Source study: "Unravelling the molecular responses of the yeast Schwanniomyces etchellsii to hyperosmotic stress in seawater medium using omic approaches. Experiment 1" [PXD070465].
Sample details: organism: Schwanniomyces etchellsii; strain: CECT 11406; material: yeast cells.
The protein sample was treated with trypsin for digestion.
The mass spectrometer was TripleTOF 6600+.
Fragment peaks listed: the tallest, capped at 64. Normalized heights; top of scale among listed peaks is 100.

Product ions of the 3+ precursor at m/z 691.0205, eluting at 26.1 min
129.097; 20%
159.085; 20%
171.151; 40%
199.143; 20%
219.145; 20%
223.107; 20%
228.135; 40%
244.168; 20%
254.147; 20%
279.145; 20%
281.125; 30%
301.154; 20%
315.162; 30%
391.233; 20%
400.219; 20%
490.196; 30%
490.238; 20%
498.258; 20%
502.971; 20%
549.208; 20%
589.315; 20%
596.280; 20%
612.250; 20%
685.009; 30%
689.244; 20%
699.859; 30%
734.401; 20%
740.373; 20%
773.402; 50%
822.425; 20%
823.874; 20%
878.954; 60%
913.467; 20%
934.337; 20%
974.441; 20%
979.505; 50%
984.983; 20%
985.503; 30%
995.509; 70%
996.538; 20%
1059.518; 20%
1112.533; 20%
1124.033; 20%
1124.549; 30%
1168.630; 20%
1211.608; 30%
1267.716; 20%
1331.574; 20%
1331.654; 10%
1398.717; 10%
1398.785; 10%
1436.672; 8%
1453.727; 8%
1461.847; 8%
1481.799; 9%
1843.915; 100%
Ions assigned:
| m/z | ion |
|---|---|
| 244.168 | y2 +PK |
| 391.233 | y3 +F |
| 1168.630 | y10 |
| 1398.717 | y12 +MV |
| 699.859 | y12^2+ |
| 773.402 | y13^2+ +F |
| 878.954 | y15^2+ +PN |
| 1843.915 | y16 +S |
| 228.135 | b2 +LN |
| 315.162 | b3 +S |
| 913.467 | y16-H2O^2+ |
| 685.009 | parent-H2O^3+ |
Possible sequences:
1) LNSPNFMVVNHDAQLFPK	strong, 90%
Formula: C94H143N25O26S
Calculated mass: 2070.0357 Da
Mass error: +1.9 ppm
Matched intensity: 31%
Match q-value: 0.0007
Order taken from the database: L1-N2, P4-N5, M7-V8, V9-L15, P17-K18